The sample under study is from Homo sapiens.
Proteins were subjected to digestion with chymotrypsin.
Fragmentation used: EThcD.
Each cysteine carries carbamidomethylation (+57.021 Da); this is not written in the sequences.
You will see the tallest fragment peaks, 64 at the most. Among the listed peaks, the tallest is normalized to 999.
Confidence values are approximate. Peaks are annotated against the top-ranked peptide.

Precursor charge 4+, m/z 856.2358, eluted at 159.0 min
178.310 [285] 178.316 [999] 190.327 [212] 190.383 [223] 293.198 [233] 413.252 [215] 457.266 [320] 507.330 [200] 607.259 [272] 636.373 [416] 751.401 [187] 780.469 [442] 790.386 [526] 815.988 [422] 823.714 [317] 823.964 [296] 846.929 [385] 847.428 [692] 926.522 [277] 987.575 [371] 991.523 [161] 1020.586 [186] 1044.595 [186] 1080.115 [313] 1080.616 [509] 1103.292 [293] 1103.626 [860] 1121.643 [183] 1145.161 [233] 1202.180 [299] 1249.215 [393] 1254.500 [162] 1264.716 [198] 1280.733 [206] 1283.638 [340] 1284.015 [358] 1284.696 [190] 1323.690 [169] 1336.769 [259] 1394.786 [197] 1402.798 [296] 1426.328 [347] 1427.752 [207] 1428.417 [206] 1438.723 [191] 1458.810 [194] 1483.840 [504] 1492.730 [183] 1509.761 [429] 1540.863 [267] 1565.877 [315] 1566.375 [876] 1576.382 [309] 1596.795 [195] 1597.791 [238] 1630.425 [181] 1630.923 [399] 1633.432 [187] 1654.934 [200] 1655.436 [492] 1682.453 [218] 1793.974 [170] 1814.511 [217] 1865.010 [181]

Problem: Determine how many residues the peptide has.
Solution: 30 residues.

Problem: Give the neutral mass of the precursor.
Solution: 3420.914 Da, i.e. (m/z − 1.00728) × 4.

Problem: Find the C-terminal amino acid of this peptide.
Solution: L/I = leucine or isoleucine.

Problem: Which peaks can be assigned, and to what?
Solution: 1280.73 -> y11, 457.27 -> z4, 926.52 -> z8, 1264.72 -> z11 +QPI, 1145.16 -> z21^2, 1202.18 -> z22^2 +N, 1336.77 -> z24^2 +LR, 1458.81 -> z26^2 +ED, 1565.88 -> z28^2 +TI, 293.20 -> c2 +FK, 507.33 -> c4 +TI, 636.37 -> c5 +E, 751.40 -> c6 +D, 1020.59 -> c8 +LR, 780.47 -> c13^2, 815.99 -> c14^2 +A, 987.58 -> c17^2 +TIE, 1044.60 -> c18^2 +N, 1080.12 -> c19^2 +A, 1249.22 -> c22^2 +QPI, 1426.33 -> c25^2 +LQI, 1483.84 -> c26^2 +D, 1540.86 -> c27^2 +N, 1576.38 -> c28^2 +A, 1103.29 -> c29^3 +R, 1080.62 -> y20-NH3^2, 1793.97 -> z16+H, 1865.01 -> z17+H, 1103.63 -> c29^3 13C, 1566.38 -> z28^2 13C

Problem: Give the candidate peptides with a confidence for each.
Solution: FKTIEDLRNKIIAATIENAQPILQIDNARL, secure, 99%